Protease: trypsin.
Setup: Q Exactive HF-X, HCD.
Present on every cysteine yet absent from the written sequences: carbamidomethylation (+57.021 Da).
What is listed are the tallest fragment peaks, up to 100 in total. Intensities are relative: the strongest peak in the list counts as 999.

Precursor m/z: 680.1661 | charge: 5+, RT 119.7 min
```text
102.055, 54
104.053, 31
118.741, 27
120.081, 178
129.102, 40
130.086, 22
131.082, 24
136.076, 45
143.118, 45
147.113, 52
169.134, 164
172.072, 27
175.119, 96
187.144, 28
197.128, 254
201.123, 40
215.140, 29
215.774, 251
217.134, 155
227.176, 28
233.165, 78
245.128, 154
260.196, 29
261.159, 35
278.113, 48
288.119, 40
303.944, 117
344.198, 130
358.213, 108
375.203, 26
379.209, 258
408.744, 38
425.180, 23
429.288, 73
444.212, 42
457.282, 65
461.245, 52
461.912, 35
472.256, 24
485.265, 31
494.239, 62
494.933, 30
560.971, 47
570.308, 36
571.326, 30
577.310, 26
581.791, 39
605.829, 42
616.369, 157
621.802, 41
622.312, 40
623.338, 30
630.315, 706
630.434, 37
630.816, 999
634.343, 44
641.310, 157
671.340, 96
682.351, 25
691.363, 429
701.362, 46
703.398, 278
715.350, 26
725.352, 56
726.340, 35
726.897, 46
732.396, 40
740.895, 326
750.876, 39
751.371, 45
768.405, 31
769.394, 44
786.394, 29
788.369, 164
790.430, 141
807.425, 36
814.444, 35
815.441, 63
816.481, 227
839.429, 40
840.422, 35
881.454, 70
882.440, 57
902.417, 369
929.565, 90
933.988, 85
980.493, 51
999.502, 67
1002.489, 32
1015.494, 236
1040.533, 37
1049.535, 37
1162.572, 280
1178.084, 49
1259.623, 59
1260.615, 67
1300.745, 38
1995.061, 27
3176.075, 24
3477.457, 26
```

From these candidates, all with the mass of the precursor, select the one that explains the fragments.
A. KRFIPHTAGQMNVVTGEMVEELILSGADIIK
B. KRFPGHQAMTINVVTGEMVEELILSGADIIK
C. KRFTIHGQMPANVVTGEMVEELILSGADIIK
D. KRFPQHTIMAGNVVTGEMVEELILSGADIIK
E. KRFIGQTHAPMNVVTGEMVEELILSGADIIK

Answer: D (KRFPQHTIMAGNVVTGEMVEELILSGADIIK).

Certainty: secure, 99%
Fragment annotation:
m/z 147.113: y1
m/z 260.196: y2
m/z 187.144: y3²⁺
m/z 616.369: y6
m/z 703.398: y7
m/z 816.481: y8
m/z 408.744: y8²⁺
m/z 929.565: y9
m/z 1300.745: y12
m/z 570.308: b9²⁺
m/z 605.829: b10²⁺
m/z 634.343: b11²⁺
m/z 691.363: b12²⁺
m/z 461.245: b12³⁺
m/z 740.895: b13²⁺
m/z 790.430: b14²⁺
m/z 560.971: b15³⁺
m/z 933.988: b17²⁺
m/z 999.502: b18²⁺
m/z 1178.084: b21²⁺
m/z 129.102: y1-H2O
m/z 130.086: y1-NH3
m/z 682.351: b12-H2O²⁺
m/z 1040.533: b19-NH3²⁺
m/z 288.119: int(TGE)
m/z 577.310: int(PQHTI)
m/z 102.055: imm(E)
m/z 104.053: imm(M)
m/z 120.081: imm(F)